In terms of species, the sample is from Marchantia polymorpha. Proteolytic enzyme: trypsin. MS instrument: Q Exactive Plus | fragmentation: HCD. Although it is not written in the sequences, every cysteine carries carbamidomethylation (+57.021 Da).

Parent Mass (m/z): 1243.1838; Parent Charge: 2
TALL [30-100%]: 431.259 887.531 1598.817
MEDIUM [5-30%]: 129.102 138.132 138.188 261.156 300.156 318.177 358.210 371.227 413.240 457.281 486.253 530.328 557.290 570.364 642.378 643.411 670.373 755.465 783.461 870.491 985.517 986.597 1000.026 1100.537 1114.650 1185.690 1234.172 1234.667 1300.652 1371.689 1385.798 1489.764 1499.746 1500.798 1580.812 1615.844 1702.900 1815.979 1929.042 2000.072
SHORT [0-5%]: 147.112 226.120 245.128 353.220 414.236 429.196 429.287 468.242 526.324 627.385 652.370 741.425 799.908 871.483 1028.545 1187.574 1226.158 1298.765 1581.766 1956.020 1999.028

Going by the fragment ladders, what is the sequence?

From precursor m/z 1243.1838 and charge 2+, the neutral mass comes to 2484.353 Da.

The y-ion series, read from the C-terminus, with a start of 19.018 (water plus a proton):
y1 147.112: +128.094 = K
y2 261.156: +114.044 = N
y3 318.177: +57.021 = G
y4 431.259: +113.082 = L/I
y5 530.328: +99.069 = V
y6 643.411: +113.083 = L/I
y8 887.531: +244.120 = a gap that could be F + P, or L/I + M
y9 986.597: +99.066 = V
y10 1114.650: +128.053 = Q
y11 1185.690: +71.040 = A
y12 1298.765: +113.075 = L/I
y13 1385.798: +87.033 = S
y15 1615.844: +230.046 = tentatively D + D
y17 1815.979: +200.135 = a gap that could be L/I + S, or T + V
Intact peptide (MH+) less the final y ion: 669.38 = a gap (residues unknown)

b series from the N-terminal end, starting value H+ (1.007):
b? 371.227: +370.220 = a gap (residues unknown)
b? 486.253: +115.026 = D
b? 557.290: +71.037 = A
b? 670.373: +113.083 = L/I
b? 783.461: +113.088 = L/I
b? 870.491: +87.030 = S
b? 985.517: +115.026 = D
b? 1100.537: +115.020 = D
b? 1187.574: +87.037 = S
b? 1300.652: +113.078 = L/I
b? 1371.689: +71.037 = A
b? 1499.746: +128.057 = Q
b? 1598.817: +99.071 = V
b? 1956.020: +357.203 = a gap (residues unknown)

Reading, N- to C-terminus: (370.220 Da)DALLSDDSLAQV(244.120 Da)LVLGNK (unresolved stretches are given as masses). L is written for L/I.

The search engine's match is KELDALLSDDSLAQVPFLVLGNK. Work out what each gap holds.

- KEL: calculated 370.222, observed 370.220
- PF: calculated 244.121, observed 244.120
Total: 2484.348 Da calculated, 2484.353 Da from the precursor.

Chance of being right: 99%
Ions assigned:
147.112  y1
261.156  y2
318.177  y3
431.259  y4
530.328  y5
643.411  y6
887.531  y8
986.597  y9
1114.650  y10
1185.690  y11
1298.765  y12
1385.798  y13
1615.844  y15
1702.900  y16
1815.979  y17
1929.042  y18
2000.072  y19
371.227  b3
486.253  b4
557.290  b5
670.373  b6
783.461  b7
870.491  b8
985.517  b9
1100.537  b10
1187.574  b11
1300.652  b12
1371.689  b13
1499.746  b14
1598.817  b15
799.908  b15^2
1956.020  b18
129.102  y1-18
414.236  y4-17
353.220  b3-18
468.242  b4-18
652.370  b6-18
1580.812  b15-18
1581.766  b15-17
642.378  a6
755.465  a7
1234.172  precursor-18^2
1234.667  precursor-17^2
245.128  int(PF)
300.156  int(LDA)
358.210  int(PFL)
413.240  int(LDAL)
429.196  int(ELDA)
457.281  int(VPFL)
570.364  int(PFLVL)
627.385  int(PFLVLG)